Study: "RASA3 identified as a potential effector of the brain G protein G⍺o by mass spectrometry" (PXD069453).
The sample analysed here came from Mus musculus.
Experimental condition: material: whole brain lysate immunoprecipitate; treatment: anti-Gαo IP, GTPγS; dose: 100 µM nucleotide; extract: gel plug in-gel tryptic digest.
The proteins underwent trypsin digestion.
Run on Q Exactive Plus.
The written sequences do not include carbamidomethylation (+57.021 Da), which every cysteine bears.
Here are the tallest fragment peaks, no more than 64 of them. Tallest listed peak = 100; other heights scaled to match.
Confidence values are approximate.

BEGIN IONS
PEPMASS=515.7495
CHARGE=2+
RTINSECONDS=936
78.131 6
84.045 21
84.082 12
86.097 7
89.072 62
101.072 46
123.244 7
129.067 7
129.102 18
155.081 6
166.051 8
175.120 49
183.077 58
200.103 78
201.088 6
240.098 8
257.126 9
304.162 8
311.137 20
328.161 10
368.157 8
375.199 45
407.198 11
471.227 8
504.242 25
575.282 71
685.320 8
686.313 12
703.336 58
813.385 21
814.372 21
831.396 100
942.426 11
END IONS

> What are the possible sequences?
AQQQAEAER - 0.99

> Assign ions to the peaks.
84.045: imm. E-H2O; 101.072: imm. Q; 175.120: y1; 183.077: b2-NH3; 200.103: b2; 201.088: int AE; 257.126: int QQ; 304.162: y2; 311.137: b3-NH3; 328.161: b3; 375.199: y3; 407.198: y7-H2O++; 471.227: y8-H2O++; 504.242: y4; 575.282: y5; 686.313: y6-NH3; 703.336: y6; 813.385: y7-H2O; 814.372: y7-NH3; 831.396: y7; 942.426: y8-NH3

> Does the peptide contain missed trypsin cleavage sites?
Missed sites: 0.

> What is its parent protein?
Plectin (Plec, Q9QXS1), residues 1759 to 1767.

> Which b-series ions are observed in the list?
b2 and b3.

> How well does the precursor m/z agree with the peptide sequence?
The calculated m/z comes out at 515.7492, for an error of +0.5 ppm.